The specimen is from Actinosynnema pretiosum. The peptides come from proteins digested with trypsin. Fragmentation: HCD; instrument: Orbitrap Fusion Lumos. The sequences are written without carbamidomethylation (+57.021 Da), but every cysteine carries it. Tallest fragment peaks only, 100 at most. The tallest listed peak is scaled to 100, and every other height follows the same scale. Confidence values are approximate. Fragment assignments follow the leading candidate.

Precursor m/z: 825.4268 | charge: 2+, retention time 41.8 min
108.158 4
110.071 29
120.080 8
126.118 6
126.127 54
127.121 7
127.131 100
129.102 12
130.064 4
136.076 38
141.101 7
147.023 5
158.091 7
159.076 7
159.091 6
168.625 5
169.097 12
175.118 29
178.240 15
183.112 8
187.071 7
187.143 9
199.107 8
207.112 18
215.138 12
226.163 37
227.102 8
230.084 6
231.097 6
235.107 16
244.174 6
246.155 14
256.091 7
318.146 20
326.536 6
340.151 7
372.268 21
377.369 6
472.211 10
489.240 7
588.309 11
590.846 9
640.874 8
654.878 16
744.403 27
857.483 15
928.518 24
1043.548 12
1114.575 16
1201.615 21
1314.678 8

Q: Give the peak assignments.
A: 175.118 is y_1+ +R | 246.155 is y_2+ +A | 489.240 is y_5+ +GGE | 588.309 is y_6+ +V | 744.403 is y_8+ +GV | 857.483 is y_9+ +L | 928.518 is y_10+ +A | 1043.548 is y_11+ +D | 1114.575 is y_12+ +A | 1201.615 is y_13+ +S | 235.107 is b_2+ +AY | 158.091 is y_1-NH3+ | 472.211 is y_5-NH3+ | 318.146 is b_3-H2O+ | 207.112 is a_2+ | 136.076 is Imm-Y

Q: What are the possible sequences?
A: AYTLSADALGVVGGEAR - 0.99

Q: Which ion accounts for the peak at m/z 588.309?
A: Assignment for m/z 588.309: y_6+, i.e. the last 6 residues (VGGEAR), charge 1+.